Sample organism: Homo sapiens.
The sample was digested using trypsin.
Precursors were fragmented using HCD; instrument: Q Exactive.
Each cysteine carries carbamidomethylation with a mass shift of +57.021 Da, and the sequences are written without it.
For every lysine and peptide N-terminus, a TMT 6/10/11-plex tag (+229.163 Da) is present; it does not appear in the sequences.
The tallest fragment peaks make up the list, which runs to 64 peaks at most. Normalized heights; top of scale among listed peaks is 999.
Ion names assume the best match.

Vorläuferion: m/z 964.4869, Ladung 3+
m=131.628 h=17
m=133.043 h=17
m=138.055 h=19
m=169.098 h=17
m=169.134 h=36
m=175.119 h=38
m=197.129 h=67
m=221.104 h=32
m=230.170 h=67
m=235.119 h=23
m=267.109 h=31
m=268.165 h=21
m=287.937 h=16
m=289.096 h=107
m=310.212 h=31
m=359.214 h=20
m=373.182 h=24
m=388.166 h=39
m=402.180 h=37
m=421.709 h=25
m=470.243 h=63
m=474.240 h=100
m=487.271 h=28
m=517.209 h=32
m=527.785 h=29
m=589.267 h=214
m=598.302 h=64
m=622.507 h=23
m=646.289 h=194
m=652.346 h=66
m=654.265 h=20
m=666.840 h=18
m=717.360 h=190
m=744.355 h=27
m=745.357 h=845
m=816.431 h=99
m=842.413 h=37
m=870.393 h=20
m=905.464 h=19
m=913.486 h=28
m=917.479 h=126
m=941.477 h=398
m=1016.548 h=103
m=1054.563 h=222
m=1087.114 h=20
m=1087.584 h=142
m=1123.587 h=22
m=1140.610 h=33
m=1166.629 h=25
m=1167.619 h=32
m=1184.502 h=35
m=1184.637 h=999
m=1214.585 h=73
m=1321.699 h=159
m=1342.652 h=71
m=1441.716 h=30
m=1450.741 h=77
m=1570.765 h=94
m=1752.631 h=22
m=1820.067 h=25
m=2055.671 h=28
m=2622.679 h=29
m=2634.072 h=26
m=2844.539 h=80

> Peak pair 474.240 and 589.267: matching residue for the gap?
It works out to 115.027, which fits aspartate (D) (residue mass 115.027).

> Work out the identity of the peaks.
133.04 [Imm-C(cam)], 169.10 [int PA], 169.13 [int VP-CO], 175.12 [y1], 197.13 [int VP], 230.17 [whole tag], 235.12 [int HP], 267.11 [int EH], 268.17 [int PAV], 289.10 [int CQ], 310.21 [int PVI], 359.21 [b1], 388.17 [int CQV], 402.18 [int ICQ], 470.24 [int PVIC], 474.24 [b2], 517.21 [int CQVE], 589.27 [b3], 598.30 [int PVICQ], 646.29 [b4], 652.35 [y12-H2O++], 717.36 [y13-NH3++], 745.36 [b5], 816.43 [y7], 842.41 [b6], 913.49 [a7], 917.48 [y8], 941.48 [b7], 1016.55 [y9], 1054.56 [b8], 1087.58 [y10], 1123.59 [y20++], 1166.63 [y11-H2O], 1167.62 [y11-NH3], 1184.64 [y11], 1214.59 [b9], 1321.70 [y12], 1342.65 [b10], 1441.72 [b11], 1450.74 [y13], 1570.77 [b12]

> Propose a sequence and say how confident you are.
EDDGVPVICQVEHPAVTGNLQTQR, near certain, 99%